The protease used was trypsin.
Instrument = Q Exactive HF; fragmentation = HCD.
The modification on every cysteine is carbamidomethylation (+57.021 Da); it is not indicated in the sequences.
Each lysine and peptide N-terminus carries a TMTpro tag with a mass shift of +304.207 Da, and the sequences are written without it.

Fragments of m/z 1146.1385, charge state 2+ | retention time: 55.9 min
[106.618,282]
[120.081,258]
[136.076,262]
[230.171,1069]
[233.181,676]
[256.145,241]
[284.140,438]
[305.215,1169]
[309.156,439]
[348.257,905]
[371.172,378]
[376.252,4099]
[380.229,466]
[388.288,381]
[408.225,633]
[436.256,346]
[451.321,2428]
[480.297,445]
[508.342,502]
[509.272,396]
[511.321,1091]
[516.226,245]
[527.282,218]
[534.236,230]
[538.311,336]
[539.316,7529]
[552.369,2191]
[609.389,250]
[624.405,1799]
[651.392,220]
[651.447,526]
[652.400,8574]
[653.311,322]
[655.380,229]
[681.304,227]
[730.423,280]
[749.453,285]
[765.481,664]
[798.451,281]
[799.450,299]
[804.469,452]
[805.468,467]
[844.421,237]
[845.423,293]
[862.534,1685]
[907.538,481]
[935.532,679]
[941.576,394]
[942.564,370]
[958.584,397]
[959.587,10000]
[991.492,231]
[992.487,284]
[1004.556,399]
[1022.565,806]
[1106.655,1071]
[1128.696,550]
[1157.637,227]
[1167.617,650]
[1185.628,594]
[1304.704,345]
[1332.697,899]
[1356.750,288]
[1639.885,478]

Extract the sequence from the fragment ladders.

The precursor at m/z 1146.1385, charge 2+, has a neutral mass of 2290.262 Da.

Start at 19.018 (water plus a proton) and follow the y series from the C-terminus:
y1 451.321: +432.303 = K(+304.21)
y2 552.369: +101.048 = T
y4 765.481: +213.112 = possibly G + R, or N + V
y5 862.534: +97.053 = P
y6 959.587: +97.053 = P
y7 1106.655: +147.068 = F
y9 1356.750: +250.095 = possibly S + Y
y11 1639.885: +283.135 = possibly P + W
Last y -> MH+ (whole peptide): 651.38 = an unassigned stretch

Stepping through the b ions from the N-terminus, beginning from a proton (1.007):
b1 376.252: +375.245 = A with the terminal +304.21
b2 539.316: +163.064 = Y
b3 652.400: +113.084 = L/I
b4 749.453: +97.053 = P
b5 935.532: +186.079 = W
b6 1022.565: +87.033 = S
b7 1185.628: +163.063 = Y
b8 1332.697: +147.069 = F

The steps fix AYLPWSYFPP{213.112}TK, where a mass stands for residues that they leave open. L is written for L/I.

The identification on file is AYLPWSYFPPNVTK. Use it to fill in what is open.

213.112 Da is NV, whose residues add up to 213.111.
The whole peptide comes to 2290.265 Da, against 2290.262 measured.

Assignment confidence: confident
Marked peaks: immonium F (120.081), immonium Y (136.076), internal PW-CO (256.145), internal PW (284.140), whole tag (305.215), internal PPN (309.156), a1 (348.257), internal PWS (371.172), b1 (376.252), internal PPNV (408.225), y1 (451.321), internal PPNVT (509.272), a2 (511.321), internal PWSY (534.236), b2 (539.316), y2 (552.369), a3 (624.405), b3 (652.400), internal PWSYF (681.304), b4 (749.453), y4 (765.481), y5 (862.534), a5 (907.538), b5 (935.532), y6-H2O (941.576), y6-NH3 (942.564), y6 (959.587), b6-H2O (1004.556), b6 (1022.565), y7 (1106.655), a7 (1157.637), b7-H2O (1167.617), b7 (1185.628), a8 (1304.704), b8 (1332.697), y9 (1356.750), y11 (1639.885)